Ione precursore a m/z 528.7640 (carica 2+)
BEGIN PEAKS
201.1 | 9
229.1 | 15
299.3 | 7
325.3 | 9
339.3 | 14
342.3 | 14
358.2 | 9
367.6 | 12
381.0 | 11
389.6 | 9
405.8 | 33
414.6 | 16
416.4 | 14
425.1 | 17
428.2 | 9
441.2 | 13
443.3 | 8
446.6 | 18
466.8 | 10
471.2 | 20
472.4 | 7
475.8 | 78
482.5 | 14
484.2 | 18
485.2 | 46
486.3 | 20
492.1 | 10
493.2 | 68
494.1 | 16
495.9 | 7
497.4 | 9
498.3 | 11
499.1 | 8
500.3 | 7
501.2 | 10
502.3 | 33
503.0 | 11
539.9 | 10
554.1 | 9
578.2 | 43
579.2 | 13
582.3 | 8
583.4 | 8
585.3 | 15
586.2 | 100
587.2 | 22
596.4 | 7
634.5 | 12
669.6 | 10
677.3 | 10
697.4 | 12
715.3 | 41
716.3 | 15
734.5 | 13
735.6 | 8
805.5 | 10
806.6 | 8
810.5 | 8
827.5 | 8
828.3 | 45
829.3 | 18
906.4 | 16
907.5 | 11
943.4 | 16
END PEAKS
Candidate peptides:
1. IDLETGENR(+10.01) - 99%
PTMs: a heavy SILAC label on R9; Formula: C36[13C]6H71N9[15N]4O18; Monoisotopic mass: 1055.5123 Da; Precursor mass error: +1.1 ppm; Explained intensity: 39%; Bonds covered: 7 of 8; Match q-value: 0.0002; Protein: Prolow-density lipoprotein receptor-related protein 1 (LRP1, Q07954); Order not fixed by the main ion series: N8-R9
Labelled peaks: a2 = 201.1 | b2 = 229.1 | y2 = 299.3 | b3 = 342.3 | y6^2+ = 358.2 | y7-H2O^2+ = 405.8 | y3 = 428.2 | b4 = 471.2 | y4 = 485.2 | y4 M+1 = 486.3 | y5 = 586.2 | y5 M+1 = 587.2 | y6 = 715.3 | y6 M+1 = 716.3 | y7 = 828.3 | y7 M+1 = 829.3 | y8 = 943.4

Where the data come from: The sample was sourced from Homo sapiens. Sample details: strain: RPE-1; material: cell lysate; extract: GFP nanotrap immunoprecipitation; silac channels: GFP (light), GFP-SNX3 (medium), GFP-SNX12 (heavy). Digestion enzyme: trypsin. Acquisition details: instrument LTQ Orbitrap Velos, fragmentation CID. Low-resolution MS/MS; allow 0.5 m/z on fragment masses.